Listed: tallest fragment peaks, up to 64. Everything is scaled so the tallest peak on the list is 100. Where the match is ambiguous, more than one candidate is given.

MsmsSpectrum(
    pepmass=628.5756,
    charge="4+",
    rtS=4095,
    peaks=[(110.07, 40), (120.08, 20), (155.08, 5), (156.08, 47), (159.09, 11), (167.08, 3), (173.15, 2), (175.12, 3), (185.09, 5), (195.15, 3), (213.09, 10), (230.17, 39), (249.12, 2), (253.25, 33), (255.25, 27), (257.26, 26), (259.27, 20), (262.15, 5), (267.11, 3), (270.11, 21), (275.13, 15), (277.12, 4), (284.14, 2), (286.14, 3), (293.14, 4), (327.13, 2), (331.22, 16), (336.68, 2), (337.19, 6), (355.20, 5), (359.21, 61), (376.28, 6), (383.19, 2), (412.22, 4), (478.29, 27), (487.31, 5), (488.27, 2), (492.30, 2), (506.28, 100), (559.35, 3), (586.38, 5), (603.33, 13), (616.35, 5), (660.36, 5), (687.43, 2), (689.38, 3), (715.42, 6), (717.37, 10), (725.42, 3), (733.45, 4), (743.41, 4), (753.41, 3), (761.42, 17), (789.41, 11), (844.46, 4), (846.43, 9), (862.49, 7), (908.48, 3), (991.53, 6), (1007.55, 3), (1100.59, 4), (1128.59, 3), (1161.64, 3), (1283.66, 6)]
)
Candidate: (+229.16)-EFPWGPDGLFEVK(+229.16)EEHH (confidence 0.99)
Theoretical neutral mass: 2510.2636 Da | Bonds covered: 10 of 16 | Protein match: Cytochrome c oxidase subunit 6A (KIW84_042461, A0A9D5AMQ1) | Residues: 86-102 | Species: Pisum sativum | Observed mass: 2510.273 Da
Labelled peaks:
b2	506.28
b1	359.21
y1	156.08
imm(H)	110.07
intact tag	230.17
a2	478.29
int(GPD)	270.11
imm(F)	120.08
a4	761.42
a1	331.22
y2-H2O	275.13
b3	603.33
imm(W)	159.09
b4	789.41
int(PD)	213.09
b5	846.43
y8	1283.66
int(EVK(+229.16)E)	715.42
int(PD-CO)	185.09
int(K(+229.16)E)	487.31
int(EVK(+229.16))	586.38
int(GP)	155.08
int(K(+229.16)EE)	616.35
int(FEVK(+229.16))	733.45
y2	293.14
int(FE)	277.12
y5	908.48
y4-H2O^2	267.11
y6	1007.55
int(DGL)	286.14
int(K(+229.16)EEH)	753.41
int(PDGL)	383.19
b2-H2O	488.27
int(PW)	284.14
int(GPDG)	327.13
int(FE-CO)	249.12

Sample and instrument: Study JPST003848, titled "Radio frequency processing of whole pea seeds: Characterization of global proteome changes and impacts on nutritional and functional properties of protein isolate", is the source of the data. Sampled organism(s): Lathyrus oleraceus subsp. oleraceus. The protease used was trypsin. The instrument used was Q Exactive.